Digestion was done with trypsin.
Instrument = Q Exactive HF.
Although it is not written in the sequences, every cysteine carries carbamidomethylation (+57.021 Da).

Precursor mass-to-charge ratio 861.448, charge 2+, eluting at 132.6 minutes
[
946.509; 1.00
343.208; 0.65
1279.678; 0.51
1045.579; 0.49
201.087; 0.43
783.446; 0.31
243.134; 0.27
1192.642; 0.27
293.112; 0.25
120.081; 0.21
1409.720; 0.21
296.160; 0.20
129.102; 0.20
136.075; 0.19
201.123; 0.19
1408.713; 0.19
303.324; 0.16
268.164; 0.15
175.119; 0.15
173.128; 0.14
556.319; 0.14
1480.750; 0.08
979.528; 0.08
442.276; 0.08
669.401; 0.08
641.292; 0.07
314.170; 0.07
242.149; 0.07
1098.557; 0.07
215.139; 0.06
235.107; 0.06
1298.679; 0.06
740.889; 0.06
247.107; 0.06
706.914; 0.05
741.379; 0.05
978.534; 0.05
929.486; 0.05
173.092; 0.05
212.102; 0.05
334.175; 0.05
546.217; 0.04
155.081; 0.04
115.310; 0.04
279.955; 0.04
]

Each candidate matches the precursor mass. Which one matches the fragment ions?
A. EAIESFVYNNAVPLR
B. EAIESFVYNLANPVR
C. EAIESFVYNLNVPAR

Answer: C
Compare the matched b and y ions: 10 for A, 11 for B and 13 for C.

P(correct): 99%
Fragment assignments:
- imm F, 120.081
- imm Y, 136.075
- a2, 173.092
- y1, 175.119
- b2, 201.087
- int(IE-CO), 215.139
- int(SF), 235.107
- int(IE), 243.134
- int(VPA), 268.164
- b3-H2O, 296.160
- b3, 314.170
- int(SFV), 334.175
- y3, 343.208
- y4, 442.276
- y5, 556.319
- y6, 669.401
- y7, 783.446
- y8-NH3, 929.486
- y8, 946.509
- y9, 1045.579
- y10, 1192.642
- y11, 1279.678
- y12, 1408.713
- y12 isotope, 1409.720